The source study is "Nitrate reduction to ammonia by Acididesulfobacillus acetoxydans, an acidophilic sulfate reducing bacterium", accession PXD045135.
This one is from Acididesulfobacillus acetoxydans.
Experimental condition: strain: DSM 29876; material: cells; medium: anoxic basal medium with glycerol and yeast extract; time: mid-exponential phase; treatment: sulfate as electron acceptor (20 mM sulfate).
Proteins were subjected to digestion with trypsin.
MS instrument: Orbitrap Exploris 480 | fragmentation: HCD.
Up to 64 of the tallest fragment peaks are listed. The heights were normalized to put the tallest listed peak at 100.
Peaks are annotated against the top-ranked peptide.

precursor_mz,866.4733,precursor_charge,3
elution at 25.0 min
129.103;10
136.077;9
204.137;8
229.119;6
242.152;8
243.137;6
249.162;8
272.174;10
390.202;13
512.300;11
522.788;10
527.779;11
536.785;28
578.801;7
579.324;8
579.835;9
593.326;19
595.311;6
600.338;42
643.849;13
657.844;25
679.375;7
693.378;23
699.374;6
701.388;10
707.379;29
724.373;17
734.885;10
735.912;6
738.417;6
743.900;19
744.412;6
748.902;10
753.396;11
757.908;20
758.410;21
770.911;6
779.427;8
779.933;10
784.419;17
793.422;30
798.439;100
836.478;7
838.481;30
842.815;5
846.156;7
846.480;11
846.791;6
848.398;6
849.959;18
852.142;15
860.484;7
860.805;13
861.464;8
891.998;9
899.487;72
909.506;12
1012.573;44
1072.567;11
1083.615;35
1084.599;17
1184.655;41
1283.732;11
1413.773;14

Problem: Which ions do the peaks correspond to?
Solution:
129.103: y1-H2O
136.077: immonium Y
204.137: y2
229.119: internal-EV
242.152: b2
243.137: y5-H2O²⁺
390.202: y4
512.300: b4
527.779: b9-H2O²⁺
536.785: b9²⁺
593.326: b10²⁺
595.311: internal-PTPLGE
600.338: y6
657.844: b11²⁺
701.388: y7
707.379: b12²⁺
724.373: b6
748.902: b13-H2O²⁺
757.908: b13²⁺
758.410: b13²⁺ iso1
784.419: b14-H2O²⁺
793.422: b14²⁺
798.439: y8
849.959: b15²⁺
860.484: precursor-H2O³⁺
860.805: precursor-NH3³⁺
899.487: y9
909.506: b8
1012.573: y10
1072.567: b9
1083.615: y11
1184.655: y12
1283.732: y13
1413.773: b12

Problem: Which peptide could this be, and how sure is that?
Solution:
- LQNRPDGKYIEVTAITPTPLGEGK	99%

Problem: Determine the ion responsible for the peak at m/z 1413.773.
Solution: The m/z 1413.773 peak is b12, meaning the first 12 residues (LQNRPDGKYIEV), charge 1+.

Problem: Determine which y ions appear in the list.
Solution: y2, y4, y6, y7, y8, y9, y10, y11, y12 and y13.